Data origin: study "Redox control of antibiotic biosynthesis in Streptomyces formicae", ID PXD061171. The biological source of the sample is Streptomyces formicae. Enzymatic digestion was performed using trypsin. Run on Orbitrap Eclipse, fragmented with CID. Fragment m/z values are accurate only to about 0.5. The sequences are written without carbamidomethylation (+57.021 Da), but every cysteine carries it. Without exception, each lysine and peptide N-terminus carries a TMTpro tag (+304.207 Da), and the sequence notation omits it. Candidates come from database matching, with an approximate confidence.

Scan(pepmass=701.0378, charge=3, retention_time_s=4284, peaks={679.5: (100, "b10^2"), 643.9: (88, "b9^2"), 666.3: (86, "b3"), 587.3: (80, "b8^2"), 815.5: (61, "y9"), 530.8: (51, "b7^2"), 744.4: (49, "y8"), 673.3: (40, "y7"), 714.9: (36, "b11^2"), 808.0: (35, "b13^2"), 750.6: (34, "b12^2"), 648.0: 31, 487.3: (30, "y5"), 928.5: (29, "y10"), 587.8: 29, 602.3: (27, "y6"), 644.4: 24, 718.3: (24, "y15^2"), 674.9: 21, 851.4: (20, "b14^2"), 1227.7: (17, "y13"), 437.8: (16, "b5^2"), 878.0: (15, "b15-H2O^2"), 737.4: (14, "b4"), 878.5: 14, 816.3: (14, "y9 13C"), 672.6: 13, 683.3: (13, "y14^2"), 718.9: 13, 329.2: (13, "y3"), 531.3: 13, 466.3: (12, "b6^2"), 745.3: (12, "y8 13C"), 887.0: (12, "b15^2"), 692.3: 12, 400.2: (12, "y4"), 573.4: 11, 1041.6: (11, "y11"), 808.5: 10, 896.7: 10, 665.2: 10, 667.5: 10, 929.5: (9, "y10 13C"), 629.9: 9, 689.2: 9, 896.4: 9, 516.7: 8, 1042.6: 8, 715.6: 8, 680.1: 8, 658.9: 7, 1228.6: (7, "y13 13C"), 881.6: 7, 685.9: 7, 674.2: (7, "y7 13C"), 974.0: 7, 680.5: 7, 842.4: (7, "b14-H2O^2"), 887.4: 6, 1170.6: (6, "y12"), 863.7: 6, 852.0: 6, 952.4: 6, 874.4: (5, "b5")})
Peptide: FVDAHGELLAAADSAPGR
Confidence: almost certain, 99%
Modifications: only the fixed ones
Molecular formula: C86[13C]7H146N24[15N]2O29
Calculated mass: 2100.0925 Da
Bonds covered: 13 of 17
From protein: PNPLA domain-containing protein (KY5_6746c, A0A291QJW7)
Precursor neutral mass: 2100.092 Da
Order not fixed by the main ion series: F1-D3, P16-R18